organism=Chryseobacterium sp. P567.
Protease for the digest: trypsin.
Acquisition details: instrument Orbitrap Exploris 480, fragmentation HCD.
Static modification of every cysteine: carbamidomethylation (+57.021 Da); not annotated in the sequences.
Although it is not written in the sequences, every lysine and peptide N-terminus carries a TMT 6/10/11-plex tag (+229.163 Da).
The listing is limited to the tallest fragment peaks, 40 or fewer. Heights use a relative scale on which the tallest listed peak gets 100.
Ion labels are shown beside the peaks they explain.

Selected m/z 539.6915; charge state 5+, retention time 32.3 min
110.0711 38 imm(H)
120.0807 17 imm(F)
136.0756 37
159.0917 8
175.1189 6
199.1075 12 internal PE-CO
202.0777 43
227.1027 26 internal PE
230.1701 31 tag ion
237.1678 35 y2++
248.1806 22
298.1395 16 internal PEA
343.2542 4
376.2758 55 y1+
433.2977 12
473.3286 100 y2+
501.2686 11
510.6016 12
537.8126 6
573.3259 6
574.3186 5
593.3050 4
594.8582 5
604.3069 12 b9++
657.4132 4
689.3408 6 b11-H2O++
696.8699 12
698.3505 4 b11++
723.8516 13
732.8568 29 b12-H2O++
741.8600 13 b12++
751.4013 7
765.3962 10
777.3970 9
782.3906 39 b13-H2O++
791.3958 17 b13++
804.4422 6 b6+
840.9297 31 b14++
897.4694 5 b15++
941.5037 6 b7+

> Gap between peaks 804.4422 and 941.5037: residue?
A difference of 137.0615 is observed; it matches histidine (H), residue mass 137.0589.

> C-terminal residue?
The residue is lysine (K).

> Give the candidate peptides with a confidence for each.
GFGALEHHESTSVVLPEAMPK (confident)

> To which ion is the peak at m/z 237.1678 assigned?
The signal at m/z 237.1678 corresponds to y2++, namely the last 2 residues (PK), charge 2+.

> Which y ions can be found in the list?
y1 and y2.

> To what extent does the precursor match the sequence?
Calculated m/z 539.6923 implies an error of -1.5 ppm.

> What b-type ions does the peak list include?
b6, b7, b9, b11, b12, b13, b14 and b15.